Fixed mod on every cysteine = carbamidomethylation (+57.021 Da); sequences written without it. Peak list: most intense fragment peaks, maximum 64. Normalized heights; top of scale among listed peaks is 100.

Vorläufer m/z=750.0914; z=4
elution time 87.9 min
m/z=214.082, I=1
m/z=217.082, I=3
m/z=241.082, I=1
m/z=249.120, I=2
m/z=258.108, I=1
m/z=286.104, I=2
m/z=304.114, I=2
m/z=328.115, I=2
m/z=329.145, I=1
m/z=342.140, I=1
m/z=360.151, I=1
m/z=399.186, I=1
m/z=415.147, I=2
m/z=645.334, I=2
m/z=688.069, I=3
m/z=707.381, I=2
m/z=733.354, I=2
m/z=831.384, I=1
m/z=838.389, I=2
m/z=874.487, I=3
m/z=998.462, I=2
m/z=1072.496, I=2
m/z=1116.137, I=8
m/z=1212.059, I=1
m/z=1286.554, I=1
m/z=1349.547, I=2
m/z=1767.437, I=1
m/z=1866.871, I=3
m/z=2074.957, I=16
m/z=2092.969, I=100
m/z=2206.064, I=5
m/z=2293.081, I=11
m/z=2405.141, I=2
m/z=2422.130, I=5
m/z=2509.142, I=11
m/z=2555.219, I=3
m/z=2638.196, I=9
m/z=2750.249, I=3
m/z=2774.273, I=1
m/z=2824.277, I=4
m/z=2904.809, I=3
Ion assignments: y14 1866.871; y15 2+ 998.462; y16 2092.969; y17 2206.064; y18 2293.081; y19 2422.130; y20 2509.142; y21 2638.196; b4 360.151; y16-H2O 2074.957; b3-H2O 214.082; b4-H2O 342.140; ES internal 217.082; QE internal 258.108; SES-H2O internal 286.104; SES internal 304.114
Suggested sequence: SSGQESESIPEYTAEEEREDNRLWR (90%)
Modified residues: none
Calculated monoisotopic mass: 2996.3384 Da
Matched intensity: 76%
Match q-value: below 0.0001
Neutral mass: 2996.336 Da
Order taken from the database: S1-Q4, Y12-R25

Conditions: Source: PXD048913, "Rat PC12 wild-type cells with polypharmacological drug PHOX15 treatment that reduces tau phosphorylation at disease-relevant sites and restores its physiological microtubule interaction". Taxonomy: Rattus norvegicus. Digestion enzyme: trypsin. For these measurements the instrument was Q Exactive.